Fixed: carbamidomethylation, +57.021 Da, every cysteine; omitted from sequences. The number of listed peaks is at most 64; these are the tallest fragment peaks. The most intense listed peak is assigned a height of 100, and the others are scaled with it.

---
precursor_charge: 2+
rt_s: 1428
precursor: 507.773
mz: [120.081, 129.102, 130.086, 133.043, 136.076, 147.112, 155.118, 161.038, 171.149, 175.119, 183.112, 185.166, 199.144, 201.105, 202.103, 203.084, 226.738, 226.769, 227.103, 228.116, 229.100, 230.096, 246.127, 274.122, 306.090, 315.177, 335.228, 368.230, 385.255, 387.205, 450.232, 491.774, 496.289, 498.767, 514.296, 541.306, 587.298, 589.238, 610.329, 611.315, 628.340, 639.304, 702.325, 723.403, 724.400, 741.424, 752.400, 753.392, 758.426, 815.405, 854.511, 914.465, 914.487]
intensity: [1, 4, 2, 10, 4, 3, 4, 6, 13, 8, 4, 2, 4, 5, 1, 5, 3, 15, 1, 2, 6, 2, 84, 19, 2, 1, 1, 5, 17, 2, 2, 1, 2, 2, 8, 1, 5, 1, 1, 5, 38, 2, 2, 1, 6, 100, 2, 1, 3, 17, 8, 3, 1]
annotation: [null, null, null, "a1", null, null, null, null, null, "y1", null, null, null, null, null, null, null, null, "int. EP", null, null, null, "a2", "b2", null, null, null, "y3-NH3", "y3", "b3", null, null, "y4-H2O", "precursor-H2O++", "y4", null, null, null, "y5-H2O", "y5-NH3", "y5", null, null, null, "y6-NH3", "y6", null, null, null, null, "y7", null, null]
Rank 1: CILNEPLR
Posterior probability: 0.50
Not ruled out: CLLNEPLR - 0.50
Neutral mass: 1013.531 Da

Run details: Experimental condition: material: venom (pooled per species); extract: in-solution tryptic digest (FASP); setting: wild-caught, Amazon rainforest. Proteolytic enzyme: trypsin. Run on Orbitrap Exploris 480.